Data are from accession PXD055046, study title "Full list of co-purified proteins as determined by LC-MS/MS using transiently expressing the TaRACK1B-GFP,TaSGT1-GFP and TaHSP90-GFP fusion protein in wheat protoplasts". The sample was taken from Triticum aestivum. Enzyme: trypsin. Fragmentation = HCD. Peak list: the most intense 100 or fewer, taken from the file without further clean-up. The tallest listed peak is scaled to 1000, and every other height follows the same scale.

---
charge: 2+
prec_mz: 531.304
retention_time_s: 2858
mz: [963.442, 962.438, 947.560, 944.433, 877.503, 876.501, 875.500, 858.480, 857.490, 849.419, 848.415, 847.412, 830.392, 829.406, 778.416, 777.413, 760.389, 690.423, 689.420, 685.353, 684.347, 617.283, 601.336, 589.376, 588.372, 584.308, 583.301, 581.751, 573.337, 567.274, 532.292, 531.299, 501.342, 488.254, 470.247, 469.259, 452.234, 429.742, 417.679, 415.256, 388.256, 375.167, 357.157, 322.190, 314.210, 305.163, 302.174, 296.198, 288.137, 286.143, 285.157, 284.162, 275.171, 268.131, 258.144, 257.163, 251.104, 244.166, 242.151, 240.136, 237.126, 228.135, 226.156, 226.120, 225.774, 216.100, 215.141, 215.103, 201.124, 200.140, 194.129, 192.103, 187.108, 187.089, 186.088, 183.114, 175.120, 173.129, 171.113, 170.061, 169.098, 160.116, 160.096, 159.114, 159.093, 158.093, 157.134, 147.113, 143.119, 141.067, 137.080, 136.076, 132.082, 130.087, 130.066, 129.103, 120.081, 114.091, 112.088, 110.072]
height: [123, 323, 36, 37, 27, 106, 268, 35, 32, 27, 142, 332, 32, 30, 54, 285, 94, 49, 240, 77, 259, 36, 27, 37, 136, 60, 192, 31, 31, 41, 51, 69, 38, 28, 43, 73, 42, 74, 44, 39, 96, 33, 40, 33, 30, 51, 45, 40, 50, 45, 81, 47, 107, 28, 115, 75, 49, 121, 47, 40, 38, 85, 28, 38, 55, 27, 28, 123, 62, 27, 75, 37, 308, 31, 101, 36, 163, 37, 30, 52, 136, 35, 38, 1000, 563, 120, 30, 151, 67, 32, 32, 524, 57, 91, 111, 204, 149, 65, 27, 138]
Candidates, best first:
* SVWTSLLQK 99%
Modified residues: none
Formula: C49H80N12O14
Theoretical neutral mass: 1060.5917 Da
Intensity explained: 43%
Bond coverage: 7 of 8
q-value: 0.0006
Precursor neutral mass: 1060.593 Da
Residues whose order the peaks leave open: S1-V2
Fragment assignments: 159.114: a2; 159.093: imm(W); 187.108: b2; 875.500: y7; 689.420: y6; 129.103: y1-H2O; 147.113: y1; 588.372: y5; 169.098: b2-H2O; 258.144: y2-NH3; 275.171: y2; 876.501: y7 isotope; 388.256: y3; 130.087: y1-NH3; 257.163: y2-H2O; 429.742: y7-NH3(2+); 690.423: y6 isotope; 284.162: internal TSL-H2O; 302.174: internal TSL; 296.198: internal SLL-H2O; 357.157: internal WTS-H2O; 415.256: internal TSLL; 501.342: y4; 160.096: imm(W) isotope; 589.376: y5 isotope; 858.480: y7-NH3; 160.116: a2 isotope; 375.167: internal WTS; 857.490: y7-H2O; 314.210: internal SLL; 488.254: internal WTSL; 877.503: y7 2nd isotope